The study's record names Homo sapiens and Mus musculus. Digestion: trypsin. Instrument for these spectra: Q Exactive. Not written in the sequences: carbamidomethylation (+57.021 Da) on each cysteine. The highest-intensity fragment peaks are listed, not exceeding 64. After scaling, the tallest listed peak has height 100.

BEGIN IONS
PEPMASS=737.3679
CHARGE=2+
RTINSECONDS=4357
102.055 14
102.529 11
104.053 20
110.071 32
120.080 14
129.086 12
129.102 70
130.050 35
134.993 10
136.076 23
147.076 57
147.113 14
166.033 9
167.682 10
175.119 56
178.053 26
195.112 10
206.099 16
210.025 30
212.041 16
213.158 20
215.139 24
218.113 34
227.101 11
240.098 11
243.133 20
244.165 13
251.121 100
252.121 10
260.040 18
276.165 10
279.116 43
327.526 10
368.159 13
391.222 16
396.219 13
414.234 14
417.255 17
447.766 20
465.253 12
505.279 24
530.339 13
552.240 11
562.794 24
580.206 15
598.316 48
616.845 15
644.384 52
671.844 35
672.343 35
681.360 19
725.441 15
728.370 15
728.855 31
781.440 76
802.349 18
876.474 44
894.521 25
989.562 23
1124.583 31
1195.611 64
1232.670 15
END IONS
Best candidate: MFADDLHNLNKR (prob. 99%)
Mods: none; Molecular formula: C63H100N20O19S; Calculated mass: 1472.7194 Da; Error: +1.2 ppm; Matched intensity: 52%; Cleavages seen: 10 of 11; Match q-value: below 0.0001; Precursor neutral mass: 1472.721 Da; Order not fixed by the main ion series: N10-K11
Ions assigned: 175.119 -> y1; 417.255 -> y3; 530.339 -> y4; 644.384 -> y5; 781.440 -> y6; 391.222 -> y6^2; 894.521 -> y7; 447.766 -> y7^2; 505.279 -> y8^2; 1124.583 -> y9; 562.794 -> y9^2; 1195.611 -> y10; 598.316 -> y10^2; 671.844 -> y11^2; 279.116 -> b2; 580.206 -> b5; 251.121 -> a2; 728.370 -> prec-H2O^2; 728.855 -> prec-NH3^2; 104.053 -> Imm-M; 110.071 -> Imm-H; 120.080 -> Imm-F; 672.343 -> y11^2 13C